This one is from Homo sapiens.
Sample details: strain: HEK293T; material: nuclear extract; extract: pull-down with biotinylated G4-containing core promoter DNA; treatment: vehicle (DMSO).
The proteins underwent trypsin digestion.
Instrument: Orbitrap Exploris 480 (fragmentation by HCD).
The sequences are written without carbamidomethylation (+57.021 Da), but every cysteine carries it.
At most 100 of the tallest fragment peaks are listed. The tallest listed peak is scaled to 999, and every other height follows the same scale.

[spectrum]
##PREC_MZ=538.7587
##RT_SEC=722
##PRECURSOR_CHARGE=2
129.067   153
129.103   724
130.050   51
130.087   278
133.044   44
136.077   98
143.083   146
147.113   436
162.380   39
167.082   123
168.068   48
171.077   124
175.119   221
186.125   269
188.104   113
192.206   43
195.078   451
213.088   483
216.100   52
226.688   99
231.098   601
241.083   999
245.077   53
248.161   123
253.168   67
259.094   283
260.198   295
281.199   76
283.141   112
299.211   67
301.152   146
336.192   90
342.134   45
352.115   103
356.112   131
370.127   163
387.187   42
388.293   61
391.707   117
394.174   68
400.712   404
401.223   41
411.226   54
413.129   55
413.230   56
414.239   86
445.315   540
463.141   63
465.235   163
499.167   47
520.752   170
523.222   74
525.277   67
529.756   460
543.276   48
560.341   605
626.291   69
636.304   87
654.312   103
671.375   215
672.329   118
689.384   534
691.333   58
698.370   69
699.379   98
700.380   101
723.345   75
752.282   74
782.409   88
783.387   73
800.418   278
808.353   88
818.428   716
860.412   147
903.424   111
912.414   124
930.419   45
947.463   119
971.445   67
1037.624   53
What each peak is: y1-18 at 129.10 | y1-17 at 130.09 | y1 at 147.11 | int(GK) at 186.13 | a2 at 231.10 | b2-18 at 241.08 | int(ED) at 245.08 | b2 at 259.09 | y2 at 260.20 | int(GKL) at 299.21 | int(DGK) at 301.15 | y6-18^2 at 336.19 | b3-18 at 370.13 | y3 at 388.29 | y7-18^2 at 400.71 | int(DGKL) at 414.24 | y4 at 445.32 | y8-18^2 at 465.24 | b4-18 at 499.17 | parent-18^2 at 529.76 | y5 at 560.34 | y6-18 at 671.38 | y6 at 689.38 | y7-18 at 800.42 | y7 at 818.43 | y8 at 947.46
Top candidate: EEEEDGKLK
Posterior probability: 99%
Alternative assignments: none in contention
Modified residues: none
Formula: C44H73N11O20
Precursor mass error: -0.5 ppm
Share of listed intensity explained: 61%
Bonds covered: 8 of 8
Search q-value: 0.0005
Species: Homo sapiens
Measured neutral mass: 1075.503 Da
Order not fixed by the main ion series: none